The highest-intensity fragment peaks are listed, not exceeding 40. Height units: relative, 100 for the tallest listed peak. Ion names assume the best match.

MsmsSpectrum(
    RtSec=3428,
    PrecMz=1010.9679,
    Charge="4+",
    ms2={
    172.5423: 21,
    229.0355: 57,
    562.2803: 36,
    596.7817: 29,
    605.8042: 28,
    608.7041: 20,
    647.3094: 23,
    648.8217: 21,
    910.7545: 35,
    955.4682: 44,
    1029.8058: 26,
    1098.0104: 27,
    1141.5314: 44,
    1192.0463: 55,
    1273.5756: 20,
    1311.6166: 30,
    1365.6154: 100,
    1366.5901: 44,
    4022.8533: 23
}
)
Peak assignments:
1098.0104  y21++
1141.5314  y22++ +S
1192.0463  y23++ +T
1273.5756  y24++ +Y
1365.6154  y26++ +PS
910.7545  y26+++
955.4682  b9
562.2803  b11++ +PA
605.8042  b12++ +S
1311.6166  b13 +T
596.7817  b12-H2O++
647.3094  b13-H2O++
First choice: SRGEHSSTLPASTPSYTSGTSPTSLSSLEEDSDSSPSRR
Estimated confidence: 60%
Close rivals: none in contention

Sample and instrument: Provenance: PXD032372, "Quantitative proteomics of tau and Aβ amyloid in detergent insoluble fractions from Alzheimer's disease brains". The sample derives from Homo sapiens. Experimental condition: material: frontal cortex; clinical group: Alzheimer's disease. The sample was digested using trypsin. Instrument used: Orbitrap Eclipse. Fragmentation used: HCD.